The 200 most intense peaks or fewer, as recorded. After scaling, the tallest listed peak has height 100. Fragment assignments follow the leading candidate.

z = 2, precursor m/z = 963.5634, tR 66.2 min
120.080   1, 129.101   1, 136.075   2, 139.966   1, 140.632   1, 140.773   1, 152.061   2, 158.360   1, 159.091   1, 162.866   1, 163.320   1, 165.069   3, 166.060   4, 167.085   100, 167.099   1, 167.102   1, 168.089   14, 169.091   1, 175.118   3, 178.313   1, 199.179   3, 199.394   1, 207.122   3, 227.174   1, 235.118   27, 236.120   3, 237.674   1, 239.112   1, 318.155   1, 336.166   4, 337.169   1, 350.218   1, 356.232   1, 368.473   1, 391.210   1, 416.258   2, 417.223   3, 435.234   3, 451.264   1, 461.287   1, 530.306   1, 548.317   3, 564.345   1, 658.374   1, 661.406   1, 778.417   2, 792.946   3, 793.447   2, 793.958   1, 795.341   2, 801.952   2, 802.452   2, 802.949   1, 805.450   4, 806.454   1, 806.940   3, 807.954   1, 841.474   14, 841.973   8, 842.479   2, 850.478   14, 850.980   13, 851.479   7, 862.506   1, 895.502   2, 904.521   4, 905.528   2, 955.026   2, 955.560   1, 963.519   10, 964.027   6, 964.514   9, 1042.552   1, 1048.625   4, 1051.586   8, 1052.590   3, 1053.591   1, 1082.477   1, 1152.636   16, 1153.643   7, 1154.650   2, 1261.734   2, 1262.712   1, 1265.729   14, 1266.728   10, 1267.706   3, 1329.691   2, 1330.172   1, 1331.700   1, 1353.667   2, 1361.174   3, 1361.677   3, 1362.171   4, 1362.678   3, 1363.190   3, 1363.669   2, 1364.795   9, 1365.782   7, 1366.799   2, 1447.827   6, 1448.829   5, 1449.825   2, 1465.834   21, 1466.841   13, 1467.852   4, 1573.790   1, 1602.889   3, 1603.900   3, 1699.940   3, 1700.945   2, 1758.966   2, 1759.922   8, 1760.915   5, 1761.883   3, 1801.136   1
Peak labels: 120.080: immonium F, 175.118: y1, 199.179: a2, 227.174: b2, 318.155: int PHT-H2O, 336.166: int PHT, 337.169: int PHT isotope, 416.258: y3, 435.234: int PHTV, 451.264: int HTVL, 461.287: b4, 548.317: int PHTVL, 658.374: y5, 661.406: b6, 792.946: y13-H2O++, 793.447: y13-H2O++ isotope, 801.952: y13++, 802.452: y13++ isotope, 802.949: y13++ 2nd isotope, 805.450: y6, 806.454: y6 isotope, 841.474: y14-H2O++, 841.973: y14-H2O++ isotope, 842.479: y14-H2O++ 2nd isotope, 850.478: y14++, 850.980: y14++ isotope, 851.479: y14++ 2nd isotope, 904.521: y7, 905.528: y7 isotope, 1051.586: y8, 1052.590: y8 isotope, 1053.591: y8 2nd isotope, 1152.636: y9, 1153.643: y9 isotope, 1154.650: y9 2nd isotope, 1265.729: y10, 1266.728: y10 isotope, 1364.795: y11, 1447.827: y12-H2O, 1448.829: y12-H2O isotope, 1449.825: y12-H2O 2nd isotope, 1465.834: y12, 1466.841: y12 isotope, 1467.852: y12 2nd isotope, 1602.889: y13, 1603.900: y13 isotope, 1699.940: y14, 1700.945: y14 isotope
Putative peptide: LIPHTVLTFVFLEQLR, 99%
Modifications: none; Elemental formula: C93H148N22O22; Calculated monoisotopic mass: 1925.1139 Da; Precursor mass error: -0.8 ppm; Intensity explained: 45%; Cleavages seen: 12 of 15; Neutral mass: 1925.112 Da; Residues whose order the peaks leave open: L12-E13, Q14-L15

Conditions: Sample: Homo sapiens. The peptides come from proteins digested with trypsin. MS/MS on Orbitrap Fusion Lumos, fragmentation by HCD.